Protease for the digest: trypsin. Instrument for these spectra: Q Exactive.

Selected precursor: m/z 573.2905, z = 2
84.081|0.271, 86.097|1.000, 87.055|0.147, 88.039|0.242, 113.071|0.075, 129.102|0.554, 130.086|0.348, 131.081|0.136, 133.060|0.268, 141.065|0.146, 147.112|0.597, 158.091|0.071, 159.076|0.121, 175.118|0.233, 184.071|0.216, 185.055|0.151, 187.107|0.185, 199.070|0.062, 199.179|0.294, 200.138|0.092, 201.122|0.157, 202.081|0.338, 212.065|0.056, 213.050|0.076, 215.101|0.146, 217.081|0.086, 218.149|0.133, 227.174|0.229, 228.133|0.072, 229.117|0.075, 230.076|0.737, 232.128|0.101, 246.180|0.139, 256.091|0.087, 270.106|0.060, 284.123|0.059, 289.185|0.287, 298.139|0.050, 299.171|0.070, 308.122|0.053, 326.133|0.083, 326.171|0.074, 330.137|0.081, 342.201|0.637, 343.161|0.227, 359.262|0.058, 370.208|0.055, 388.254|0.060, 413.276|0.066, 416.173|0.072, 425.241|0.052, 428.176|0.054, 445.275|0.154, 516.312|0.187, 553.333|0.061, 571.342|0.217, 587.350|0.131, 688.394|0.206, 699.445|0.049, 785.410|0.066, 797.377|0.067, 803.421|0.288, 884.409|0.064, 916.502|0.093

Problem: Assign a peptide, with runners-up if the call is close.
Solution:
- NDLDTAAGVAAK: confident, 99%

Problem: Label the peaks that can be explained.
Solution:
| m/z | ion |
|---|---|
| 147.112 | y1 |
| 218.149 | y2 |
| 289.185 | y3 |
| 388.254 | y4 |
| 445.275 | y5 |
| 516.312 | y6 |
| 587.350 | y7 |
| 688.394 | y8 |
| 803.421 | y9 |
| 916.502 | y10 |
| 230.076 | b2 |
| 343.161 | b3 |
| 129.102 | y1-H2O |
| 130.086 | y1-NH3 |
| 200.138 | y2-H2O |
| 201.122 | y2-NH3 |
| 785.410 | y9-H2O |
| 212.065 | b2-H2O |
| 213.050 | b2-NH3 |
| 326.133 | b3-NH3 |
| 87.055 | a1 |
| 202.081 | a2 |
| 199.070 | internal DT-H2O |
| 217.081 | internal DT |
| 228.133 | internal AGV |
| 229.117 | internal DL |
| 299.171 | internal AAGV |
| 84.081 | Imm-K-NH3 |
| 86.097 | Imm-L/I |
| 88.039 | Imm-D |

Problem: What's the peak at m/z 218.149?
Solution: m/z 218.149 is assigned as y2, that is, the last 2 residues (AK), charge 1+.